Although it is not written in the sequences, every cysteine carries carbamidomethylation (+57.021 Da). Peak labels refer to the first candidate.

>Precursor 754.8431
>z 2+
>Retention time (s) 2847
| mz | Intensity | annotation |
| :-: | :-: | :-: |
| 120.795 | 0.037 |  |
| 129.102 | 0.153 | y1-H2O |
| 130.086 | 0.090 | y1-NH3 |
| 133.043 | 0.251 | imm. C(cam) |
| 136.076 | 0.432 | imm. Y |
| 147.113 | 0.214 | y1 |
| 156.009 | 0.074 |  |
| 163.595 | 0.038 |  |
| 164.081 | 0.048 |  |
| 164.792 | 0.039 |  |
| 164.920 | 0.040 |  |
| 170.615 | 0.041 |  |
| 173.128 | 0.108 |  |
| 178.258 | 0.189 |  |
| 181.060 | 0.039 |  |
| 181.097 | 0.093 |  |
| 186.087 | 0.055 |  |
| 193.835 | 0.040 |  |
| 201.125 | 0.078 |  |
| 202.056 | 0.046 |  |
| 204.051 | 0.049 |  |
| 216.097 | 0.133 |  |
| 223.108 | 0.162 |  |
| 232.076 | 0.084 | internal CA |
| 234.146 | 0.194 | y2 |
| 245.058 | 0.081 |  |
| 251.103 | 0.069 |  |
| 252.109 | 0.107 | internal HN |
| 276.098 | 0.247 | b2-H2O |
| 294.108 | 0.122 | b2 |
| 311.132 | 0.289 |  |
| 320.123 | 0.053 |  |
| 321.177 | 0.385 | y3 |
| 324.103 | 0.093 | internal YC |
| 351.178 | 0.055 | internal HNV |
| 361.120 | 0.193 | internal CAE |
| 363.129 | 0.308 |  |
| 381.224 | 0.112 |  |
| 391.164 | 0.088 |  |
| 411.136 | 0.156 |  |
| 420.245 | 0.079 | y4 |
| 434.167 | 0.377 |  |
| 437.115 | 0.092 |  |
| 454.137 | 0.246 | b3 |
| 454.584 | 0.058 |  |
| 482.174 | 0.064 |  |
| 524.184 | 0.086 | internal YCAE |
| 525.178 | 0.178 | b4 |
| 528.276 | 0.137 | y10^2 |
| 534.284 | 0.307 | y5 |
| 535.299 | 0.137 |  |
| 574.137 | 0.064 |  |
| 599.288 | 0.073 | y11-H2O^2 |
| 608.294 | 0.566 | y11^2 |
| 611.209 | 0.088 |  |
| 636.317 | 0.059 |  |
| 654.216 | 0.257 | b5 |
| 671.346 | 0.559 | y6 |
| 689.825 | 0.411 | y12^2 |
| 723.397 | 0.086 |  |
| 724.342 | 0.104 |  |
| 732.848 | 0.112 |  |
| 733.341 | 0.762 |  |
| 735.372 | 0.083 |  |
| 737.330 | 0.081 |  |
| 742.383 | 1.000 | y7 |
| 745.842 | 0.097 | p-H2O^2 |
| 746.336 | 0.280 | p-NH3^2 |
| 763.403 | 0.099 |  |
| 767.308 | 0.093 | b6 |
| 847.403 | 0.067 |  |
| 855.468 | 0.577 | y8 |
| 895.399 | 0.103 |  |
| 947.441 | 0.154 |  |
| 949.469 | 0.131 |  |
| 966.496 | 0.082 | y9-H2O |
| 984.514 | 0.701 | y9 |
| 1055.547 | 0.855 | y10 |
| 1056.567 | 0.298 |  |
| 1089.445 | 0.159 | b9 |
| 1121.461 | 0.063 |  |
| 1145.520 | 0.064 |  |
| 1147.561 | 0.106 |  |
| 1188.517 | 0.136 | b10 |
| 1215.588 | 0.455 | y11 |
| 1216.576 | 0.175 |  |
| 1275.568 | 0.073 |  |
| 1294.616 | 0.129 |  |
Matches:
1) [Carbamyl]-SYCAEIAHNVSSK, probability 0.85
Calculated mass: 1507.6725 Da | Error: -0.6 ppm | Backbone bonds with an ion: 12 of 12 | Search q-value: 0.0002 | Protein: Large ribosomal subunit protein eL32 (Rpl32, P62911) | Location: 94-106 | Organism: Mus musculus | Measured neutral mass: 1507.672 Da

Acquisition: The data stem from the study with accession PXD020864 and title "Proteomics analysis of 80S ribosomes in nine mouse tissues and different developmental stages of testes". Material from Mus musculus was analysed. Sample details: material: brain; time: adult; extract: 80S ribosome (monosome) proteins. Peptides were generated by digestion with trypsin. Instrument = Orbitrap Fusion Lumos; fragmentation = HCD.